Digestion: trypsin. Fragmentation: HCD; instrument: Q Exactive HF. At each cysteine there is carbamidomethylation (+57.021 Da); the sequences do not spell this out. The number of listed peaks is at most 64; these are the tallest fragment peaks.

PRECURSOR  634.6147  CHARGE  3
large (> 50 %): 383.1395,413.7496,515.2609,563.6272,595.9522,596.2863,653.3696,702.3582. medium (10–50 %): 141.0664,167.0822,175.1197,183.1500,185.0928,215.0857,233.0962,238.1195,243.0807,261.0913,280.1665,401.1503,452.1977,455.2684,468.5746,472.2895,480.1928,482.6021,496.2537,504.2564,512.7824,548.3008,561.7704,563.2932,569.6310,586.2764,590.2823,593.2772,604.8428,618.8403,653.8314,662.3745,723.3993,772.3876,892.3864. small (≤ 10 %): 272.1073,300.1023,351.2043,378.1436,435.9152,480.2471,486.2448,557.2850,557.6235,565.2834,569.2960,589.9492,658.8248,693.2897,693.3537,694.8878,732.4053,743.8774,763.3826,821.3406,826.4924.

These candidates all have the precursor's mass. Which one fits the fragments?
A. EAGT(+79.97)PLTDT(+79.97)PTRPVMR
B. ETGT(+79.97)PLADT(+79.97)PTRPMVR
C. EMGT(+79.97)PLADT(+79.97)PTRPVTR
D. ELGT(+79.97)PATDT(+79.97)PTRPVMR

EMGT(+79.97)PLADT(+79.97)PTRPVTR, candidate C. The matched b and y ions number 1 for A, 1 for B, 9 for C and 1 for D.

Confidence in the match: secure
Labelled peaks: 175.1197 [y1] | 472.2895 [y4] | 826.4924 [y7] | 413.7496 [y7^2] | 504.2564 [y8^2] | 561.7704 [y9^2] | 653.8314 [y11^2] | 702.3582 [y12^2] | 261.0913 [b2] | 512.7824 [y9-H3PO4^2] | 548.3008 [y10-H3PO4^2] | 604.8428 [y11-H3PO4^2] | 653.3696 [y12-H3PO4^2] | 693.3537 [y12-H2O^2] | 743.8774 [y13-H3PO4^2] | 772.3876 [y14-H3PO4^2] | 243.0807 [b2-H2O] | 300.1023 [b3-H2O] | 401.1503 [b4-H3PO4] | 233.0962 [a2]